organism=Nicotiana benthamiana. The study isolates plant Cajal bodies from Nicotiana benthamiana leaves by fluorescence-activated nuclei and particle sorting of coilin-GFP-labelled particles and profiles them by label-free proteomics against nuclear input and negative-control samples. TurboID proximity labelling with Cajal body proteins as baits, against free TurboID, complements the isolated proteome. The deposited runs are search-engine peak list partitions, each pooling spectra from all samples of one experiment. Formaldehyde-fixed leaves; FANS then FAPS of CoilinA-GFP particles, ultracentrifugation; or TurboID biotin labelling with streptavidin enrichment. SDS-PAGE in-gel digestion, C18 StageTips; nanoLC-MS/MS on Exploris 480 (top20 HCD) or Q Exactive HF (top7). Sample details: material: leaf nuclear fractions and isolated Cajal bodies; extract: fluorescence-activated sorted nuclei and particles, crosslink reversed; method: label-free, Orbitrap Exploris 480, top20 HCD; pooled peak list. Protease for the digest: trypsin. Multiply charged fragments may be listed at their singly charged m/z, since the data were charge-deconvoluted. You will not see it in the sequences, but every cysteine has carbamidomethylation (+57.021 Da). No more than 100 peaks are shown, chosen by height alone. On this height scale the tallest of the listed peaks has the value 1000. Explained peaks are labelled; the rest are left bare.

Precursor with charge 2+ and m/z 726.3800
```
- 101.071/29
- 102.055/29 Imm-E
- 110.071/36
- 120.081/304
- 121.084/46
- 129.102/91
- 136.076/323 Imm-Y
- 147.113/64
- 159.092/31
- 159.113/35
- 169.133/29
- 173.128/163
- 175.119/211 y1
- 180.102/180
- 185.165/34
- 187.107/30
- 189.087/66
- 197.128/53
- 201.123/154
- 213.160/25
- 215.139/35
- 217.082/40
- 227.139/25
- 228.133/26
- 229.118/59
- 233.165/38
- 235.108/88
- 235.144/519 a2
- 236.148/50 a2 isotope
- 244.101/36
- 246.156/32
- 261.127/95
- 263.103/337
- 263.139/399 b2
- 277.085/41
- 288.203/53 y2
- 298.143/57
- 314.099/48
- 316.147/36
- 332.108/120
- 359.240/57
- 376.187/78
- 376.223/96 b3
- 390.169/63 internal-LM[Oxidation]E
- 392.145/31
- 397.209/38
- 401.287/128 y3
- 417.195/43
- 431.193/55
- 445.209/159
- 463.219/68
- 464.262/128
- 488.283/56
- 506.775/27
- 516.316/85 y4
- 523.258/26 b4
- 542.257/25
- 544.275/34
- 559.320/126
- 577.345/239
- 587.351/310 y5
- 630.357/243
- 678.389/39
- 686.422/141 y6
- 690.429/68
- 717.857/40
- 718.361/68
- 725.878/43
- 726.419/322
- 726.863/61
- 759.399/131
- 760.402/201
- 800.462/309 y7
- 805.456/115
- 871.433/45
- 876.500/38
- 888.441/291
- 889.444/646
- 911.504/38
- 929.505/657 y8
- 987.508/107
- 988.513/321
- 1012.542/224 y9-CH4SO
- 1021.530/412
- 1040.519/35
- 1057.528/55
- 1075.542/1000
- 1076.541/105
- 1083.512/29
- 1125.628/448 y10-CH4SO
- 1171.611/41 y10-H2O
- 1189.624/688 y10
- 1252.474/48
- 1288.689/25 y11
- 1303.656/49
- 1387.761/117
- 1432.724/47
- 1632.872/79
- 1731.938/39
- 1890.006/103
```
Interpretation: YVLM[Oxidation]ENVADILR
Assignment confidence: firm, 99%
Modified residues: oxidation on M4
Calculated monoisotopic mass: 1450.7490 Da
Bonds covered: 11 of 11